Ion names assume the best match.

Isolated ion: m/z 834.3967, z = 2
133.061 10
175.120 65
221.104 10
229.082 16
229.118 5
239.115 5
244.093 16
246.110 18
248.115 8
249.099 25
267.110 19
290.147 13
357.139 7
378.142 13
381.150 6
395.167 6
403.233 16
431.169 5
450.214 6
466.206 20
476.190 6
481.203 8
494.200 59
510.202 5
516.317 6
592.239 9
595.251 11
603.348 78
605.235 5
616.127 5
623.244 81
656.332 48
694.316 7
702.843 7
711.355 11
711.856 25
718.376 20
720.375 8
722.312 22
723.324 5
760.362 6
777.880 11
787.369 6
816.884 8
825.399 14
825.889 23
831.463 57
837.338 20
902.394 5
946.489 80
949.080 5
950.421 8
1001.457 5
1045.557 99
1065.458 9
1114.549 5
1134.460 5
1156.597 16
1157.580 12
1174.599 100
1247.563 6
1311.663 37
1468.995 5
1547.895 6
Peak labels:
y1 175.120
b2 229.082
internal EV 229.118
internal HE-CO 239.115
internal DQ 244.093
internal HE-H2O 249.099
internal HE 267.110
y2 290.147
b3 357.139
internal DQH 381.150
internal QHE 395.167
y3 403.233
a4 466.206
b4-H2O 476.190
internal HEVD 481.203
b4 494.200
y4 516.317
a5 595.251
y5 603.348
b5-H2O 605.235
b5 623.244
y11++ 656.332
a6 694.316
y12-H2O++ 711.355
y12-NH3++ 711.856
y6 718.376
b6 722.312
y13++ 777.880
precursor-H2O++ 825.399
precursor-NH3++ 825.889
y7 831.463
b7 837.338
y8 946.489
b8 950.421
y9 1045.557
b9 1065.458
b10-H2O 1134.460
y10-H2O 1156.597
y10-NH3 1157.580
y10 1174.599
b11-H2O 1247.563
y11 1311.663
ID: (ac)-ADQHEVDLDSIIDR (prob. 0.99)
Elemental formula: C69H110N20O28
Calculated mass: 1666.7798 Da
Precursor error: -0.6 ppm
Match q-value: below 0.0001
Protein: Serine/threonine-protein phosphatase (FUG_LOCUS122132, A0A2H3HTU4)
Organism: Gibberella zeae

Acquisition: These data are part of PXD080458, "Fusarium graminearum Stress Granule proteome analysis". Species of origin: Fusarium graminearum. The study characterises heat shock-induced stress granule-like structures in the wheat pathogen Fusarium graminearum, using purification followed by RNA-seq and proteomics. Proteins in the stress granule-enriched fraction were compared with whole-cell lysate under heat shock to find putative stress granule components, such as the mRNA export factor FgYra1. Proteolytic enzyme: trypsin. The spectra were recorded on Q Exactive.